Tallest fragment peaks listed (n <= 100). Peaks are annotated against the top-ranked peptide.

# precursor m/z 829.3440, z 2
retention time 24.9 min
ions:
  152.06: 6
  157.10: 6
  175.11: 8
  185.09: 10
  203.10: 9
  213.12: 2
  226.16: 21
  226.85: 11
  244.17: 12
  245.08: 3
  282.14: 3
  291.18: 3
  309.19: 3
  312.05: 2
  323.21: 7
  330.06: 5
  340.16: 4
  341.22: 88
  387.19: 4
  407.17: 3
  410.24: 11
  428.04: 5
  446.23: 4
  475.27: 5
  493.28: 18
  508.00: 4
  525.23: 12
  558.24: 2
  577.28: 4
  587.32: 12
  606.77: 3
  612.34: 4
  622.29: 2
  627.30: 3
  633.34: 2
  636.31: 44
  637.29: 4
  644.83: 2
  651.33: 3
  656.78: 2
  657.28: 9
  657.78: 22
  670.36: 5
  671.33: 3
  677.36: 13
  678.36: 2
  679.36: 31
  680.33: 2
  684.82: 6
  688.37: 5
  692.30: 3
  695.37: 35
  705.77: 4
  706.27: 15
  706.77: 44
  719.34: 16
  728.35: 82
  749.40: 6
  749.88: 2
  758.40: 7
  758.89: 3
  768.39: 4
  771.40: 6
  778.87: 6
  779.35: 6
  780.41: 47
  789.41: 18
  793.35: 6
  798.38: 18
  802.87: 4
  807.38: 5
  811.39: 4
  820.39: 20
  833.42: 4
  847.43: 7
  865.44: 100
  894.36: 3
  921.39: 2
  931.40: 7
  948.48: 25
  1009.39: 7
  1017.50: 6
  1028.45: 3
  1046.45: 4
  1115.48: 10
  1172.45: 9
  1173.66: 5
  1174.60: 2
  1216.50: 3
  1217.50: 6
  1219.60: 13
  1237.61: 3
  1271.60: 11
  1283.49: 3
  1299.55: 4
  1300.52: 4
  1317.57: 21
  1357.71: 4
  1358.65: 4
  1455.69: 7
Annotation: y(10) 1172.45, y(9) 1009.39, y(5) 577.28, y(4) 446.23, y(11) 1300.52, b(5)-H2O 340.16, y(6) 692.30, y(8) 894.36, y(11)-NH3 1283.49
Match: GAAGTQYDDSN[Deamidated]MGQNK
Certainty: 90%
Modified residues: deamidation on N11 | Formula: C65H100N20O29S | Calculated mass: 1656.6686 Da | Mass error: +2.9 ppm | Intensity explained: 4% | Bond coverage: 7 of 15 | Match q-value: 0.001 | Source protein: Outer membrane protein TolC (tolC, P02930) | Residues: 290-305 | Order taken from the database: G1-T5, D9-S10, G13-K16

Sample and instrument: Material from Escherichia coli was analysed. Experimental condition: material: cells. Protein digestion was performed with trypsin. Fragmented by HCD.